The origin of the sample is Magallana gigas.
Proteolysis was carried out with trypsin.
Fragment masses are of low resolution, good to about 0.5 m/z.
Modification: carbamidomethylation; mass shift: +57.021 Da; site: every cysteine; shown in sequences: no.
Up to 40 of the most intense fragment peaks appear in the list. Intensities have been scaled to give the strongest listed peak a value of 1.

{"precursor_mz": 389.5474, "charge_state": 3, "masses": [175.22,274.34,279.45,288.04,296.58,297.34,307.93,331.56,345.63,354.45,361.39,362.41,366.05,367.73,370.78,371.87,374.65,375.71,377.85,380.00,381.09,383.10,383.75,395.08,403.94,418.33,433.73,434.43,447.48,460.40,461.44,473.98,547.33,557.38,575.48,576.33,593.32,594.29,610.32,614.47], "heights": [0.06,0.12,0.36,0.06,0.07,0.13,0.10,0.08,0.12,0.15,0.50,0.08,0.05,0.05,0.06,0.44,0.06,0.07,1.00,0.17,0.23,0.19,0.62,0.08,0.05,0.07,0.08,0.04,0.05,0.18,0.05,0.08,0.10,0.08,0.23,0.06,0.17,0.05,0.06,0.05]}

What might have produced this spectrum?
  QLHSSGPVSVR	99%

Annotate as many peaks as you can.
175.22 y1, 274.34 y2, 279.45 y5²⁺, 307.93 y6²⁺, 354.45 b7²⁺, 361.39 y3, 362.41 y3 isotope, 383.75 precursor-H2O³⁺, 403.94 b8²⁺, 447.48 b9²⁺, 460.40 y4, 461.44 y4 isotope, 557.38 y5, 610.32 b6, 614.47 y6

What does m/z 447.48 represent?
What appears at m/z 447.48 is b9²⁺, namely the first 9 residues (QLHSSGPVS), charge 2+.

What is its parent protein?
Uncharacterized protein (CGI_10022670, K1R284), residues 22 to 32; it is shared, with other genes numbering 2.